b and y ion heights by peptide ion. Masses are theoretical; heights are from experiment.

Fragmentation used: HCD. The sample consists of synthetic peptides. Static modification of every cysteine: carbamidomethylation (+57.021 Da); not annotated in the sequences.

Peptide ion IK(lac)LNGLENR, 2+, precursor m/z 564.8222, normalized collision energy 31
175.119 / 37 "y1"
266.148 / 1 "y4²⁺"
289.162 / 6 "y2"
314.207 / 48 "b2"
418.204 / 9 "y3"
427.292 / 3 "b3"
508.280 / 8 "y8²⁺"
531.289 / 6 "y4"
588.310 / 15 "y5"
702.353 / 38 "y6"
815.437 / 100 "y7"
1015.553 / 24 "y8"

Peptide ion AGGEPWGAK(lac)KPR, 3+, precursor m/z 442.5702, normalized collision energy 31
129.066 / 25 "b2"
175.119 / 25 "y1"
186.087 / 13 "b3"
272.172 / 33 "y2"
300.695 / 2 "y4²⁺"
315.130 / 6 "b4"
336.214 / 4 "y5²⁺"
364.724 / 6 "y6²⁺"
400.267 / 11 "y3"
457.764 / 19 "y7²⁺"
506.290 / 100 "y8²⁺"
570.812 / 1 "y9²⁺"
576.296 / 1 "b11²⁺"
599.322 / 9 "y10²⁺"
600.383 / 7 "y4"
627.833 / 24 "y11²⁺"
655.283 / 1 "b7"
671.420 / 5 "y5"
728.441 / 39 "y6"
914.521 / 12 "y7"
1011.573 / 6 "y8"

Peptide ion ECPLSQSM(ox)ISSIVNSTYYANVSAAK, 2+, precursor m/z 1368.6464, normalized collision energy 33
376.219 / 85 "y4"
589.330 / 100 "y6"
660.367 / 81 "y7"
823.431 / 89 "y8"
986.494 / 35 "y9"
1087.542 / 28 "y10"
1174.574 / 74 "y11"
1288.617 / 72 "y12"
1387.685 / 82 "y13"
1674.833 / 63 "y16"

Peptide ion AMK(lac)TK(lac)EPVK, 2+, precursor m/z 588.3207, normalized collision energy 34
147.113 / 24 "y1"
203.085 / 13 "b2"
246.181 / 4 "y2"
343.234 / 57 "y3"
403.201 / 19 "b3"
472.277 / 12 "y4"
487.282 / 20 "y7²⁺"
504.249 / 3 "b4"
552.802 / 8 "y8²⁺"
672.393 / 31 "y5"
704.365 / 1 "b5"
773.440 / 100 "y6"
833.407 / 2 "b6"
930.460 / 1 "b7"
973.556 / 80 "y7"
1104.597 / 2 "y8"

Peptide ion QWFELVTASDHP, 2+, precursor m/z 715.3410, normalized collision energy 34
116.071 / 17 "y1"
253.130 / 57 "y2"
315.145 / 34 "b2"
368.156 / 21 "y3"
455.188 / 43 "y4"
462.214 / 16 "b3"
526.226 / 34 "y5"
627.273 / 100 "y6"
657.809 / 16 "b11²⁺"
726.342 / 65 "y7"
839.426 / 52 "y8"
968.468 / 52 "y9"
975.493 / 11 "b8"
1115.537 / 50 "y10"

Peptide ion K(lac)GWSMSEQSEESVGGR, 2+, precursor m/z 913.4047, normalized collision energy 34
175.119 / 14 "y1"
232.140 / 7 "y2"
258.145 / 50 "b2"
289.162 / 43 "y3"
388.230 / 10 "y4"
444.224 / 64 "b3"
475.262 / 28 "y5"
531.256 / 20 "b4"
604.305 / 20 "y6"
733.348 / 15 "y7"
749.329 / 2 "b6"
820.380 / 43 "y8"
878.371 / 3 "b7"
948.438 / 30 "y9"
1077.481 / 33 "y10"
1164.513 / 100 "y11"
1295.553 / 52 "y12"
1382.585 / 78 "y13"
1568.665 / 9 "y14"
1625.686 / 16 "y15"